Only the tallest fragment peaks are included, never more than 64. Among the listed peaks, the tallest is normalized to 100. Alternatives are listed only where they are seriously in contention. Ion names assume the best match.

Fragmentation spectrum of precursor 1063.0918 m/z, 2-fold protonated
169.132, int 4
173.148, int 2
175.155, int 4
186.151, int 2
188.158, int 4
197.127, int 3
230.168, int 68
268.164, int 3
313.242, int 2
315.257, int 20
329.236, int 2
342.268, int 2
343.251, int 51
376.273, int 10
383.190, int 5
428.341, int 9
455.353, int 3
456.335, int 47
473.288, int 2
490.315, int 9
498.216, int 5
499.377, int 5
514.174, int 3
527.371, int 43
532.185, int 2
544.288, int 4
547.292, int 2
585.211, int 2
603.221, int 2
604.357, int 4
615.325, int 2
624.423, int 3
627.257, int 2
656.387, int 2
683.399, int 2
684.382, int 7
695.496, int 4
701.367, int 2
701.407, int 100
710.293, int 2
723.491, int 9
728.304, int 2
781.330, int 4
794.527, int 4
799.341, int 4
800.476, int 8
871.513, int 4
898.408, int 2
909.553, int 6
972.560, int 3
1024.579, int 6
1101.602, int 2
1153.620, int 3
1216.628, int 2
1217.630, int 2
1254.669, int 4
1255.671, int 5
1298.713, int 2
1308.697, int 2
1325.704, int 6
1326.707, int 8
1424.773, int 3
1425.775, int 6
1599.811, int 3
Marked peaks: [(376.27, "y1"), (490.32, "y2"), (604.36, "y3"), (701.41, "y4"), (800.48, "y5"), (871.51, "y6"), (972.56, "y7"), (1101.60, "y8"), (1216.63, "y9"), (343.25, "b1"), (456.34, "b2"), (527.37, "b3"), (624.42, "b4"), (723.49, "b5"), (794.53, "b6"), (909.55, "b7"), (1024.58, "b8"), (1153.62, "b9"), (1254.67, "b10"), (1325.70, "b11"), (1424.77, "b12"), (473.29, "y2-17"), (683.40, "y4-18"), (684.38, "y4-17"), (315.26, "a1"), (428.34, "a2"), (499.38, "a3"), (695.50, "a5"), (169.13, "internal PV-28"), (197.13, "internal PV"), (268.16, "internal APV"), (383.19, "internal PVAD"), (498.22, "internal PVADD"), (627.26, "internal PVADDE"), (230.17, "intact tag"), (1217.63, "y9 isotope"), (1255.67, "b10 isotope"), (1326.71, "b11 isotope")]
Likeliest peptide: [+229.1629]-LIAPVADDETAVPNNK[+229.1629]
Estimated confidence: 0.99
Mass error: -6.7 ppm; Share of listed intensity explained: 88%; Bond coverage: 15 of 15; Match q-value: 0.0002

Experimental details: Peptides were produced with trypsin as the protease. Tandem mass spectra were obtained by HCD.